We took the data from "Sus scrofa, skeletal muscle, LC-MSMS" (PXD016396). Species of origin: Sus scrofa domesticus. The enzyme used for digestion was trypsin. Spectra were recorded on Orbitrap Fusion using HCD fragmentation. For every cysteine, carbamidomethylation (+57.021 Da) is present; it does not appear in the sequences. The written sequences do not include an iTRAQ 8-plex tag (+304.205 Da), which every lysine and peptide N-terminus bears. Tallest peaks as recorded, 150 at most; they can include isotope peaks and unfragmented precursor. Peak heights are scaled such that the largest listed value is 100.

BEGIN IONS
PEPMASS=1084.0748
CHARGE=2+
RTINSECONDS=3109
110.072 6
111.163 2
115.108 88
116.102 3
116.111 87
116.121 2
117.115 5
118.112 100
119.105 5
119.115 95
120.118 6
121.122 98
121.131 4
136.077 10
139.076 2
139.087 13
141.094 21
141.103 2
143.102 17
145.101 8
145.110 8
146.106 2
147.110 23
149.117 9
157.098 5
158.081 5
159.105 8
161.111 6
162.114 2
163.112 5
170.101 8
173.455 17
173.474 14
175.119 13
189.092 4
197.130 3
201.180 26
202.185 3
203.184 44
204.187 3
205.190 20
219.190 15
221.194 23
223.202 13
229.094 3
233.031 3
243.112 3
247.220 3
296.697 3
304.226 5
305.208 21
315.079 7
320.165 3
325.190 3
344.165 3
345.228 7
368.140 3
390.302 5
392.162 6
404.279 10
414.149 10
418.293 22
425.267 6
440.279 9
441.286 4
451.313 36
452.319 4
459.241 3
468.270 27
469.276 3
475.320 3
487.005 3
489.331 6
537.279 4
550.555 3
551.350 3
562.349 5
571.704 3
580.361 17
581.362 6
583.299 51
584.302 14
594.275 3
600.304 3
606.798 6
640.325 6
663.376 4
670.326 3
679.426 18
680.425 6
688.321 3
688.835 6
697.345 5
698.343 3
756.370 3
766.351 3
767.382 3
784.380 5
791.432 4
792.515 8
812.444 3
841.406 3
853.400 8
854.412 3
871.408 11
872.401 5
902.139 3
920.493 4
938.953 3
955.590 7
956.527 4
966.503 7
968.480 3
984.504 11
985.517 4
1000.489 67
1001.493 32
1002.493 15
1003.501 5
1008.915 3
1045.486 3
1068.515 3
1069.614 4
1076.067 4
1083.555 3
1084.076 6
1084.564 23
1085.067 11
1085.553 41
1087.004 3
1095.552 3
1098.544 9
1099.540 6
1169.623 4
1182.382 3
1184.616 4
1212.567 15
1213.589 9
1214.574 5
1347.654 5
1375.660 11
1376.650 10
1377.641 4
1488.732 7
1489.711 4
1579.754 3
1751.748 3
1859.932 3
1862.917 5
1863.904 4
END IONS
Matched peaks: 115.108: tag reporter, 116.102: tag reporter, 116.111: tag reporter, 116.121: tag reporter, 117.115: tag reporter, 118.112: tag reporter, 119.105: tag reporter, 119.115: tag reporter, 120.118: tag reporter, 121.122: tag reporter, 136.077: immonium Y, 440.279: a1, 441.286: a1 isotope, 451.313: y1, 452.319: y1 isotope, 468.270: b1, 469.276: b1 isotope, 562.349: y2-H2O, 580.361: y2, 581.362: y2 isotope, 583.299: b2, 584.302: b2 isotope, 640.325: b3, 679.426: y3, 680.425: y3 isotope, 697.345: b4, 698.343: b4 isotope, 784.380: b5, 792.515: y4, 853.400: b6-H2O, 871.408: b6, 955.590: y5, 966.503: b7-H2O, 984.504: b7, 1069.614: y6, 1084.076: prec++, 1098.544: b8, 1099.540: b8 isotope, 1212.567: b9, 1347.654: a10, 1375.660: b10, 1488.732: b11
Peptide call: YDGGSSINNYIVEK
Estimated probability: 0.99
Next best: nothing close
Calculated mass: 2166.1418 Da
Share of listed intensity explained: 49%
Bond coverage: 13 of 13
Neutral mass: 2166.135 Da